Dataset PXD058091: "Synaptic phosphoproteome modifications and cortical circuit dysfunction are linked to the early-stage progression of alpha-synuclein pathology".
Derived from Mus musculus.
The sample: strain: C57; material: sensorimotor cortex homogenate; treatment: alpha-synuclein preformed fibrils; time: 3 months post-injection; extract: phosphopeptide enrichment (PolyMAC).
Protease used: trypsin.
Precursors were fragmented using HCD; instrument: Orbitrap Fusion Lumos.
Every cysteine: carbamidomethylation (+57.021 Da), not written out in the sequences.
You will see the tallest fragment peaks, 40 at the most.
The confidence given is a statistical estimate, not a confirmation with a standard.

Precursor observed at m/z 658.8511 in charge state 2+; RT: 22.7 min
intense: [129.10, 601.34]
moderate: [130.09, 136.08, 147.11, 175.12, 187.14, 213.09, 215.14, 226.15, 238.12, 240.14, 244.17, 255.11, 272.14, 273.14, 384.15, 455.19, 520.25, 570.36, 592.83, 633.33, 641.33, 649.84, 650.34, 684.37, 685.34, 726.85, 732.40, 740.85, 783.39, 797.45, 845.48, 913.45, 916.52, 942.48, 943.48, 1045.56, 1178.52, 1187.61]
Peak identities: 175.12 [y1], 255.11 [b2-NH3], 272.14 [b2], 384.15 [b3-NH3], 455.19 [b4-NH3], 520.25 [y6], 592.83 [y12-NH3 2+], 601.34 [y12 2+], 633.33 [y7], 649.84 [p-H2O 2+], 650.34 [p-NH3 2+], 684.37 [b6], 732.40 [y8], 797.45 [b7], 845.48 [y9], 916.52 [y10], 1045.56 [y11]
Candidates, best first:
#1 DREALVISGSGGR, probability 0.99
Elemental formula: C53H93N19O20
Theoretical neutral mass: 1315.6844 Da
Share of listed intensity explained: 57%
Backbone bonds with an ion: 8 of 12
From protein: NCK-interacting protein with SH3 domain (Nckipsd, Q9ESJ4)
Protein positions: 183-195
Protein's organism: Mus musculus
Order not shown by the fragments: S8-G12